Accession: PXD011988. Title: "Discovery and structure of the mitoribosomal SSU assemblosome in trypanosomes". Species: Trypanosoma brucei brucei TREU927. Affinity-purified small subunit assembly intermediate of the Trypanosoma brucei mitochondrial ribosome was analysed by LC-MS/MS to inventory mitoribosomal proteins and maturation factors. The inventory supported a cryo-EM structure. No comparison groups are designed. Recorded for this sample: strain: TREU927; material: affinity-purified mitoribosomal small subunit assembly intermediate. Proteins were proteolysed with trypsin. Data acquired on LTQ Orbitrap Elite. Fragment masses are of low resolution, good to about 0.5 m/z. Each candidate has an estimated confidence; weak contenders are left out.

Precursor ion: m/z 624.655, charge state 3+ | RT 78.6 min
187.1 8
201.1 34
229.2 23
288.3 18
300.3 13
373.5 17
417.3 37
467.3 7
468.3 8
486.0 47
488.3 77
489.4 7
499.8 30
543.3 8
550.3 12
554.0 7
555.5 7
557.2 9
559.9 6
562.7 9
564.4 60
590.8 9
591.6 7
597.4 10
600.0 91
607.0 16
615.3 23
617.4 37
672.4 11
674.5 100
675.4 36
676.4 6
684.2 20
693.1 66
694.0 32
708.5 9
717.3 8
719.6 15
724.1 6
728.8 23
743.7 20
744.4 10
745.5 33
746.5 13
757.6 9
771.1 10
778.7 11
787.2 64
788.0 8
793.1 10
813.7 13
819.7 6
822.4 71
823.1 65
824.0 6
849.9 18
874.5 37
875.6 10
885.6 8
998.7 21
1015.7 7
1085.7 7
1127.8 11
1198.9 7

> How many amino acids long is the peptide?
Its length is 17 residues.

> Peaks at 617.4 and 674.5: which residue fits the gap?
The gap amounts to 57.1; the matching residue is glycine (G) at residue mass 57.0.

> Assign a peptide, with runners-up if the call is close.
1. DLASVVHYIEAGEAELR (0.99)

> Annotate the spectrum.
201.1 a2 | 229.2 b2 | 288.3 y2 | 300.3 b3 | 373.5 y7(2+) | 417.3 y3 | 468.3 b5-H2O | 488.3 y4 | 489.4 y4 13C | 499.8 b9(2+) | 555.5 b10-H2O(2+) | 564.4 b10(2+) | 590.8 b11-H2O(2+) | 600.0 b11(2+) | 617.4 y5 | 674.5 y6 | 675.4 y6 13C | 684.2 b13-H2O(2+) | 693.1 b13(2+) | 719.6 b14-H2O(2+) | 728.8 b14(2+) | 743.7 y13(2+) | 745.5 y7 | 746.5 y7 13C | 787.2 y14(2+) | 793.1 b15(2+) | 822.4 y15(2+) | 849.9 b16(2+) | 874.5 y8 | 875.6 y8 13C | 885.6 b8 | 998.7 b9 | 1127.8 b10 | 1198.9 b11

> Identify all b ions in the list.
b2, b3, b8, b9, b10, b11, b13, b14, b15 and b16.

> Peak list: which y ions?
y2, y3, y4, y5, y6, y7, y8, y13, y14 and y15.

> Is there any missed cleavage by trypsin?
The peptide contains none.